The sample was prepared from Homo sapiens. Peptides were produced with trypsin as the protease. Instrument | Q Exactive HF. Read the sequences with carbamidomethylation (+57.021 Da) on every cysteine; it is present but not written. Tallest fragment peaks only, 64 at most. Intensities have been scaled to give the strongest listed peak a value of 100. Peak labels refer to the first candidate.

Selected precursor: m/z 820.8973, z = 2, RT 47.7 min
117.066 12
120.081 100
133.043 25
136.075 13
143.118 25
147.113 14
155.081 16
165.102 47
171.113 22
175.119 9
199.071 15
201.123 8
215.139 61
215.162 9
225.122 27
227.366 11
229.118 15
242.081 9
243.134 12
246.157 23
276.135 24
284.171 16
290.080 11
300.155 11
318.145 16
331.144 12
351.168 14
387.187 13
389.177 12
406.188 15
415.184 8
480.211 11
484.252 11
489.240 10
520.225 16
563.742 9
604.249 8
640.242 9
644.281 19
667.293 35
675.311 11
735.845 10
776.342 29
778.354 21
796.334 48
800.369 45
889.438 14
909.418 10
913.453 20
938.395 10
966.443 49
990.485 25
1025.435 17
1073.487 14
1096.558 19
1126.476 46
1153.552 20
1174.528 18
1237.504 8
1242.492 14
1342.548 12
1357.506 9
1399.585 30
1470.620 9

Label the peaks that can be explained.
136.075 = imm(Y), 143.118 = a2, 171.113 = b2, 175.119 = y1, 246.157 = y2, 489.240 = y4, 675.311 = y6, 735.845 = y13++, 776.342 = y7, 889.438 = y8, 990.485 = y9, 1153.552 = y10

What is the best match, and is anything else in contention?
VAPGYYTLTADQDAR, 99%
Another precursor seems to contribute: ELGSECGIEFDEEK, charge 2, m/z 821.35; its peaks: 147.113 = y1, 243.134 = b2, 300.155 = b3, 387.187 = b4, 520.225 = y4, 667.293 = y5, 796.334 = y6, 909.418 = y7, 966.443 = y8, 1126.476 = y9, 1237.504 = b11, 1342.548 = y11